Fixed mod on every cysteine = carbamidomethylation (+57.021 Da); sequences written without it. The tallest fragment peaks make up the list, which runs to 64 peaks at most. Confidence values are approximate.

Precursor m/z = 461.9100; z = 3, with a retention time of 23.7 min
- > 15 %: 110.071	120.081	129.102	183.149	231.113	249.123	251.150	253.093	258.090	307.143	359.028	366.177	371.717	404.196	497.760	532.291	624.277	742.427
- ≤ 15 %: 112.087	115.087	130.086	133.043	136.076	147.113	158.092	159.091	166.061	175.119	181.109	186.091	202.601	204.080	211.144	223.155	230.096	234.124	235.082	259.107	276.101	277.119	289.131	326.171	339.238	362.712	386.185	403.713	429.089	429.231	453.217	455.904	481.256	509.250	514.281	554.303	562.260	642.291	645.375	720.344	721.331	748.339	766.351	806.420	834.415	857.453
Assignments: 147.113 is y1 +K, 307.143 is y2 +C, 404.196 is y3 +P, 202.601 is y3++, 532.291 is y4 +K, 645.375 is y5 +I, 742.427 is y6 +P, 371.717 is y6++, 857.453 is y7 +D, 429.231 is y7++, 497.760 is y8++ +H, 554.303 is y9++ +L, 277.119 is b2 +EF, 642.291 is b5 +LHD, 129.102 is y1-H2O, 130.086 is y1-NH3, 289.131 is y2-H2O, 386.185 is y3-H2O, 514.281 is y4-H2O, 259.107 is b2-H2O, 509.250 is b4-H2O, 624.277 is b5-H2O, 721.331 is b6-H2O, 834.415 is b7-H2O, 249.123 is a2, 455.904 is precursor-H2O+++, 183.149 is internal PI-CO, 211.144 is internal PI, 223.155 is internal LH-CO, 230.096 is internal PC-CO, 251.150 is internal LH, 253.093 is internal HD, 258.090 is internal PC, 326.171 is internal DPI, 339.238 is internal PIK, 366.177 is internal LHD, 110.071 is imm(H), 120.081 is imm(F), 133.043 is imm(C(cam))
Call: EFLHDPIKPCK
Reliability: very strong
PTMs: only the fixed ones
Precursor mass error: +4.7 ppm
Protein match: Secreted frizzled-related protein 4 (SFRP4, Q6FHJ7)
Species: Homo sapiens
Neutral mass: 1382.708 Da

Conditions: Sample origin: Homo sapiens. Sample conditions: material: urine; clinical group: healthy; extract: protein fraction (ultrafiltration retentate, digested); fraction: fraction 7-9; method: LC-MS/MS, Q Exactive. The method of fragmentation was HCD.